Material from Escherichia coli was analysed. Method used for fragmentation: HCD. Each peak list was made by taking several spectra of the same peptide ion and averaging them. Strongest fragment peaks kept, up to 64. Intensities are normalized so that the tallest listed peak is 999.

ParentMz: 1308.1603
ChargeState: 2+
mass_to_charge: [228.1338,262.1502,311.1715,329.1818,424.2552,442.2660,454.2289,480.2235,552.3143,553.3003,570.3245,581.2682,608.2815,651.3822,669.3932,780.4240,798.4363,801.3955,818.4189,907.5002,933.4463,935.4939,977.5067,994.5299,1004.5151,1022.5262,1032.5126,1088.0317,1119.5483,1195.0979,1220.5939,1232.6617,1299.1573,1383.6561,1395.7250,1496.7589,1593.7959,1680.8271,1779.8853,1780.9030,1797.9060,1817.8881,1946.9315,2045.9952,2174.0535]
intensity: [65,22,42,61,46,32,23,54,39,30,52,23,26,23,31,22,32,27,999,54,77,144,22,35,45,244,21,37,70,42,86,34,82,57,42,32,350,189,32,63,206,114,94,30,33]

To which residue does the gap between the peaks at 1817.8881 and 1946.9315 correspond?
The peaks are 129.0434 apart, matching glutamate (E) with residue mass 129.0426.

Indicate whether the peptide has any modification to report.
None.

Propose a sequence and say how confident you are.
VQTLGAVEHSPLYTSVDPLQSMSR
Match confidence: 99%

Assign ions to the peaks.
262.1502 y2+
480.2235 y4+
608.2815 y5+
818.4189 y7+
933.4463 y8+
1032.5126 y9+
1220.5939 y11+
1383.6561 y12+
1593.7959 y14+
1680.8271 y15+
1817.8881 y16+
1946.9315 y17+
2045.9952 y18+
2174.0535 y20+
228.1338 b2+
329.1818 b3+
442.2660 b4+
570.3245 b6+
669.3932 b7+
798.4363 b8+
935.4939 b9+
1022.5262 b10+
1232.6617 b12+
1395.7250 b13+
1797.9060 b17+
1004.5151 b19++
801.3955 y7-NH3+
311.1715 b3-H2O+
424.2552 b4-H2O+
552.3143 b6-H2O+
553.3003 b6-NH3+
651.3822 b7-H2O+
780.4240 b8-H2O+
1779.8853 b17-H2O+
907.5002 a9+
994.5299 a10+
1299.1573 precursor-H2O++
454.2289 internal DPLQ
1780.9030 b17-H2O+ isotope

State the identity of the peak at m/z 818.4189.
The peak at m/z 818.4189 belongs to y7+, i.e. the last 7 residues (PLQSMSR), charge 1+.

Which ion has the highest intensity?
The ion y7+ gives the peak at m/z 818.4189; it corresponds to the last 7 residues (PLQSMSR), charge 1+.

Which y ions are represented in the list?
y2, y4, y5, y7, y8, y9, y11, y12, y14, y15, y16, y17, y18 and y20.

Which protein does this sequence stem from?
Metalloprotease TldD (tldD, P0AGG8), residues 108 to 131.